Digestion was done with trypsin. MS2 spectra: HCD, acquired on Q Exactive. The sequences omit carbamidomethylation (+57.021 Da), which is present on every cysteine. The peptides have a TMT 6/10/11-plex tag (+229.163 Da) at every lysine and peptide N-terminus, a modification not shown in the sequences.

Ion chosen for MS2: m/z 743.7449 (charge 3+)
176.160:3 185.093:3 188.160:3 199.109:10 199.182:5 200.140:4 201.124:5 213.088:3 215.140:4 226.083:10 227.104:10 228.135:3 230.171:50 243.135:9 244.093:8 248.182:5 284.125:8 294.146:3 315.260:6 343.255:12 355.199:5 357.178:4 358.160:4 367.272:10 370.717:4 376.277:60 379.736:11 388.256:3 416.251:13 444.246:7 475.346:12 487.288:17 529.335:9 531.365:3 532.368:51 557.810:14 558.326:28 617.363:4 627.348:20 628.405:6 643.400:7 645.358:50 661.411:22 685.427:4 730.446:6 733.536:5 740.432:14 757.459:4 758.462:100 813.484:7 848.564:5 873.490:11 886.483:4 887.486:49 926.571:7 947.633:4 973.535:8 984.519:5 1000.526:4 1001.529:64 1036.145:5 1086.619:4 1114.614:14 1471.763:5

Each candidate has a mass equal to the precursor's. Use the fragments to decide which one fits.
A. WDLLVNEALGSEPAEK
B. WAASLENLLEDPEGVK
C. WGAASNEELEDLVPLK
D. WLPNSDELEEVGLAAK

The peptide is WAASLENLLEDPEGVK (B). Counting the matched b and y ions gives 3 for A, 15 for B, 2 for C and 4 for D.

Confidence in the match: confident
Fragment assignments: internal DP-CO = 185.093, internal PE-CO = 199.109, internal NL-CO = 200.140, internal SL = 201.124, internal DP = 213.088, internal LE-CO = 215.140, internal EN-H2O = 226.083, internal PE = 227.104, internal NL = 228.135, whole tag = 230.171, internal LE = 243.135, internal EN = 244.093, internal PEG = 284.125, internal LEN = 357.178, internal LED = 358.160, y1 = 376.277, y5^2 = 379.736, a1 = 388.256, b1 = 416.251, y2 = 475.346, b2 = 487.288, y3 = 532.368, b3 = 558.326, a4 = 617.363, b4-H2O = 627.348, y4-H2O = 643.400, b4 = 645.358, y4 = 661.411, b5-H2O = 740.432, y5 = 758.462, y6 = 873.490, b6 = 887.486, a7 = 973.535, y7-H2O = 984.519, b7 = 1001.529, a8 = 1086.619, b8 = 1114.614, b11 = 1471.763